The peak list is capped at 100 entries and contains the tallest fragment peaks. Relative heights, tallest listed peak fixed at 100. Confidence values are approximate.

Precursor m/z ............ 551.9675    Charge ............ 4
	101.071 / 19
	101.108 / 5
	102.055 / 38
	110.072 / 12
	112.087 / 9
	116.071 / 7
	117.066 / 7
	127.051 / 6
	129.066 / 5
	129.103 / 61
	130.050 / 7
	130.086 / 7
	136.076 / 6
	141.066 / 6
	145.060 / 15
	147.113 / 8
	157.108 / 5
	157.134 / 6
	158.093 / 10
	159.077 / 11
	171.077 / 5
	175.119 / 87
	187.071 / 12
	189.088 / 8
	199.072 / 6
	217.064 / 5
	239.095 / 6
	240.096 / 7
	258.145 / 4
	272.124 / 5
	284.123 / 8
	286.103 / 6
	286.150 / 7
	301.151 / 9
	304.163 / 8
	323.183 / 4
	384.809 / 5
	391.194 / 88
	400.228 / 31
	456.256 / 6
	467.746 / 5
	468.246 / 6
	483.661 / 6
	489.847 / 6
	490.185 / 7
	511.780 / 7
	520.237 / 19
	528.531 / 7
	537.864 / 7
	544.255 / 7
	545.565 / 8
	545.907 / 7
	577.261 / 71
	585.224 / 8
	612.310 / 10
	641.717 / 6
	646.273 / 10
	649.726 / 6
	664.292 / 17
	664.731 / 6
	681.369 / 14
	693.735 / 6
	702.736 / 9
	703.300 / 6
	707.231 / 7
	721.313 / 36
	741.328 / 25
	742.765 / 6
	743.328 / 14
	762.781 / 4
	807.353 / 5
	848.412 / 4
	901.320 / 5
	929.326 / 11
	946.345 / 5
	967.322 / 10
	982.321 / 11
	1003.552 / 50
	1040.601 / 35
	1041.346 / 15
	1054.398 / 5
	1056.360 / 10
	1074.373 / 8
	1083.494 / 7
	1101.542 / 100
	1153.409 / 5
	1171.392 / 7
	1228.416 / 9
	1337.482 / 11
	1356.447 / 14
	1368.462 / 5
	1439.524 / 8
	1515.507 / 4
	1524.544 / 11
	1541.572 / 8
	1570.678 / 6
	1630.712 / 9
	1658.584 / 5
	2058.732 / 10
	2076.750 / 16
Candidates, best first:
1. KGDVEGSQSQDEGEGSGESER, carrying a calcium ion in place of two protons (+37.947 Da) at an undetermined site (90%)
From protein: Structural maintenance of chromosomes protein 3 (SMC3, Q9UQE7) | Position in protein: 1059-1079 | Precursor neutral mass: 2203.841 Da
Fragment ions: 101.071 (Imm-Q); 101.108 (a1); 102.055 (Imm-E); 112.087 (Imm-R-NH3); 157.108 (y1-H2O); 158.093 (y1-NH3); 175.119 (y1); 272.124 (int GDV); 284.123 (b3-NH3); 286.150 (y2-H2O); 301.151 (b3); 304.163 (y2); 391.194 (y3); 520.237 (y4); 577.261 (y5); 646.273 (y6-H2O); 664.292 (y6); 693.735 (y13-H2O^2+); 703.300 (y7-H2O); 721.313 (y7); 762.781 (b15-NH3^2+); 1056.360 (y10-H2O); 1074.373 (y10); 1171.392 (y11-H2O); 1337.482 (b13-H2O); 1515.507 (y14-NH3); 1524.544 (b15-NH3); 1541.572 (b15); 1658.584 (y16-H2O); 2058.732 (y20-H2O); 2076.750 (y20)

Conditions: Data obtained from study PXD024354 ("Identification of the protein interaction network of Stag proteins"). Species: Homo sapiens. Sample details: strain: HCT116 RAD21-mAID-mClover OsTIR1; material: chromatin-bound protein immunoprecipitate. Digestion enzyme: trypsin. Measurements were performed with Q Exactive as the instrument. Where isotope peaks gave a fragment's charge, it was converted to its singly charged m/z.